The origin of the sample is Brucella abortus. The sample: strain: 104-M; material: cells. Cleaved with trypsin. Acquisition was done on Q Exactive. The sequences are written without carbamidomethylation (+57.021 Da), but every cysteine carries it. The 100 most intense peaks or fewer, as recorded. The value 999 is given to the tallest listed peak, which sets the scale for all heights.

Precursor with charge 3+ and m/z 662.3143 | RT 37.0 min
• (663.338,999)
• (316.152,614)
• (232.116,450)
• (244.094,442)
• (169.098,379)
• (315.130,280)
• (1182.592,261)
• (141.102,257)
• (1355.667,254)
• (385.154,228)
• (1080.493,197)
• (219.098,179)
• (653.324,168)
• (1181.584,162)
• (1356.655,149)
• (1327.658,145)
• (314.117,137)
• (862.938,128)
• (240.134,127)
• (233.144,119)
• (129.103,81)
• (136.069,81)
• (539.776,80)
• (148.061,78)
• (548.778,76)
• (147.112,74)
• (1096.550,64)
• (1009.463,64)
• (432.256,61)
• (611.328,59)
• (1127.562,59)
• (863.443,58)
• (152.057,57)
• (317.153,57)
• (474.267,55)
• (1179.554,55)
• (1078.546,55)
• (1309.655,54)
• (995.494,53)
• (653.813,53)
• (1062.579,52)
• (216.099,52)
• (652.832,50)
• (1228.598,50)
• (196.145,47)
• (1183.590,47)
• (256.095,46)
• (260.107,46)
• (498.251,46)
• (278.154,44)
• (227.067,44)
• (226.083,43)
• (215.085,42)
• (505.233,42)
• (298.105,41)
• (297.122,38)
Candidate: NEAPMGGTRPVAGATMQPAE - 0.90
Molecular formula: C81H133N25O29S2
Explained intensity: 26%
Cleavages seen: 6 of 19
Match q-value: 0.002
From protein: cytochrome-c oxidase (ccoN, Q57EZ7)
Order not fixed by the main ion series: N1-E2, P4-A12, G13-Q17
Fragment annotation: 148.06 is y1 | 219.10 is y2 | 316.15 is y3 | 244.09 is b2 | 315.13 is b3 | 1181.58 is b12 | 226.08 is b2-H2O | 227.07 is b2-NH3 | 297.12 is b3-H2O | 298.11 is b3-NH3 | 216.10 is a2 | 317.15 is y3 M+1